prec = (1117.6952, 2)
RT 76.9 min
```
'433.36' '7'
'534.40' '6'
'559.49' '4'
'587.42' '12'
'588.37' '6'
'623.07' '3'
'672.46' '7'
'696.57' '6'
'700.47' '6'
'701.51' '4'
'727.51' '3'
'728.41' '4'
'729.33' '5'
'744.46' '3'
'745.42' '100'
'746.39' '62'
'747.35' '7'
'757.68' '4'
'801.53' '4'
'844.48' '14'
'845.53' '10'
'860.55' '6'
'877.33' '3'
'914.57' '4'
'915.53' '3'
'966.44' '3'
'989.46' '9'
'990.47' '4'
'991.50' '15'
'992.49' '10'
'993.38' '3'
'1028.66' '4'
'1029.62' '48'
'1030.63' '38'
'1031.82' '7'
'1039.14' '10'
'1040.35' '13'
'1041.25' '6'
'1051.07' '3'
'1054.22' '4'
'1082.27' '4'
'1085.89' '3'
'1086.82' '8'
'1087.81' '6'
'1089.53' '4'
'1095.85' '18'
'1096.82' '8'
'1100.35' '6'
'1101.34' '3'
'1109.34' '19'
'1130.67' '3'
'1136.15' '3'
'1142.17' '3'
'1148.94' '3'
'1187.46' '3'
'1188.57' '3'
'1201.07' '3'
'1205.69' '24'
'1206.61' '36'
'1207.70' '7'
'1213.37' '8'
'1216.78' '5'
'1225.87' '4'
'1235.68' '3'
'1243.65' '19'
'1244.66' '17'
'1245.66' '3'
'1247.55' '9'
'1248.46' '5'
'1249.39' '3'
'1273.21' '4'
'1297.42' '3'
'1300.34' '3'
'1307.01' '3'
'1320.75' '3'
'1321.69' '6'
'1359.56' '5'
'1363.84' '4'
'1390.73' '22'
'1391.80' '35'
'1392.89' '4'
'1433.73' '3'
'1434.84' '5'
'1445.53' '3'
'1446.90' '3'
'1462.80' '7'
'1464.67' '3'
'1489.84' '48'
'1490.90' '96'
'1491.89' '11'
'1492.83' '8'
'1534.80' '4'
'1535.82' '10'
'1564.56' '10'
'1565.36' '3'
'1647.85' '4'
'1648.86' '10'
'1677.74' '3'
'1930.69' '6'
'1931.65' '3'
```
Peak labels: y2 +GK[TMT6plex] = 433.36, y3 +T = 534.40, y5 +PN = 745.42, y6 +V = 844.48, y7 +F = 991.50, y9 +TI = 1205.69, y10 +D = 1320.75, y11 +L = 1433.73, y12 +T = 1534.80, y13 +L = 1647.85, b1 +[TMT6plex]-K[TMT6plex] = 587.42, b2 +L = 700.47, b3 +T = 801.53, b4 +L = 914.57, b5 +D = 1029.62, b6 +T = 1130.67, b7 +I = 1243.65, b8 +F = 1390.73, b9 +V = 1489.84, y5-NH3 = 728.41, a1 = 559.49, a2 = 672.46, b2 M+1 = 701.51, y5 M+1 = 746.39, y6 M+1 = 845.53, b4 M+1 = 915.53, y7 M+1 = 992.49, b5 M+1 = 1030.63, b7 M+1 = 1244.66
Putative peptide: [TMT6plex]-K[TMT6plex]LTLDTIFVPNTGK[TMT6plex] (confidence 99%)
Modified residues: a TMT 6/10/11-plex tag on the N-terminus, a TMT 6/10/11-plex tag on K1 and a TMT 6/10/11-plex tag on K14; Molecular formula: C95[13C]12H179N20[15N]3O27; Precursor mass error: +4.7 ppm; Source protein: Non-selective voltage-gated ion channel VDAC3 (Vdac3, Q60931); Protein positions: 96-109; Organism: Mus musculus; Peptide ends: one end was not made by the enzyme

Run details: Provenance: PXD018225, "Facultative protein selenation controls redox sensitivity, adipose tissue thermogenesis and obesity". The sample was obtained from Mus musculus. Protease for the digest: trypsin. Measured on LTQ Orbitrap Velos (CID). Fragments were measured at unit resolution, so match them within 0.5 m/z.